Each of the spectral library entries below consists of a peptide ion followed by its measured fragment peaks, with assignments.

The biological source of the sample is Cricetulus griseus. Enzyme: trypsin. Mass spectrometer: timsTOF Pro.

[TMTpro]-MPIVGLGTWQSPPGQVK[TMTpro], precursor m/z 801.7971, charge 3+
101.07	28	imm Q
155.09	64	?
158.09	28	?
159.09	637	imm W
169.08	33	?
183.15	145	int PI-CO
184.14	31	?
185.09	17	int SP
195.11	24	int PP
204.12	22	?
211.15	37	int PI
230.17	35	?
251.25	679	?
255.25	701	?
259.26	722	?
263.27	614	?
267.29	623	?
281.14	28	?
285.15	84	?
298.12	18	?
305.21	27	?
313.19	66	?
339.12	93	?
341.19	142	?
345.25	35	?
349.29	26	?
371.17	32	?
373.23	50	?
380.19	22	int PPGQ
395.21	24	?
401.74	32	?
402.18	26	int WQS
408.26	46	a1
416.77	52	y5 2+
436.26	190	b1
451.32	144	y1
455.21	28	?
458.26	14	?
464.79	16	?
473.21	13	int GTWQ
479.23	16	?
487.32	26	?
497.27	14	?
533.30	19	?
537.33	18	?
549.28	15	?
550.39	112	y2
608.36	17	?
618.39	63	a3
646.39	314	b3
661.42	31	y3-NH3
672.37	39	?
676.43	13	?
678.45	50	y3
700.41	35	?
717.47	33	a4
730.35	13	?
735.47	113	y4
745.46	298	b4
747.45	14	?
764.41	16	?
768.44	40	?
770.44	22	?
774.46	13	?
775.46	39	?
803.82	24	?
815.50	23	y5-NH3
831.51	15	?
832.52	418	y5
842.48	16	?
887.57	38	a6
911.56	31	?
915.56	164	b6
923.47	20	?
929.57	999	y6
937.49	16	?
971.60	29	?
972.59	85	b7
974.59	18	?
997.55	23	?
1016.60	130	y7
1027.62	26	?
1046.65	18	?
1055.62	71	b8-H2O
1073.63	124	b8
1124.59	14	?
1126.65	20	y8-H2O
1144.67	43	y8
1210.71	20	?
1232.72	24	?
1239.75	26	?
1241.69	101	b9-H2O
1258.72	17	?
1260.72	13	?
1369.75	51	b10-H2O
1412.76	33	?
1456.79	17	b11-H2O
1483.78	46	?
1708.96	32	?
2235.16	17	?
Reliability: 0.99

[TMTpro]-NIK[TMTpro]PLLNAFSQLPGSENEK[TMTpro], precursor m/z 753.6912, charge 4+
120.08	348	imm F
136.08	171	?
141.07	67	?
160.09	30	?
175.10	24	?
184.15	22	?
187.16	25	?
212.11	24	?
219.14	47	?
229.13	26	?
230.17	24	?
253.24	757	?
257.26	822	?
261.27	786	?
263.28	999	?
265.28	939	?
279.14	20	?
287.15	27	?
293.21	33	?
305.22	26	?
309.16	61	?
315.18	39	?
317.19	99	?
341.26	29	?
345.26	28	?
347.26	31	?
365.29	38	?
392.27	28	?
418.27	16	?
421.27	30	?
451.32	75	y1
467.73	17	?
482.32	31	?
520.31	23	?
531.34	26	?
550.32	24	?
565.36	85	?
576.33	25	?
580.36	53	y2
587.40	36	?
590.32	22	?
596.70	17	?
603.38	26	?
632.35	29	?
644.94	49	?
652.92	18	?
679.36	16	?
694.40	62	y3
695.42	18	?
700.40	16	?
700.97	21	?
709.41	19	?
736.46	16	?
766.43	20	?
796.52	25	?
802.01	20	?
803.50	23	?
805.46	48	?
822.48	22	?
823.45	64	y4
825.45	20	?
862.55	27	?
889.53	58	?
909.55	16	?
911.47	17	?
927.43	15	?
936.63	35	?
943.56	29	?
960.59	18	?
964.64	387	b3
968.50	49	?
970.53	28	?
975.11	21	?
1046.55	23	y7-H2O
1047.55	45	?
1064.55	339	y7
1067.55	17	?
1174.79	167	b5
1259.85	29	?
1287.88	156	?
1375.86	21	?
1401.90	292	b7
1444.94	38	a8
1471.95	33	?
1472.94	457	b8
1506.84	49	?
1509.84	35	?
1620.01	131	b9
1679.05	33	a10
1689.03	126	b10-H2O
1707.04	112	b10
1808.08	18	?
1817.09	121	b11-H2O
1834.09	19	?
1835.09	98	b11
2205.28	18	?
2279.27	19	?
2851.59	43	?
3009.79	65	?
3806.37	54	?
Reliability: 0.99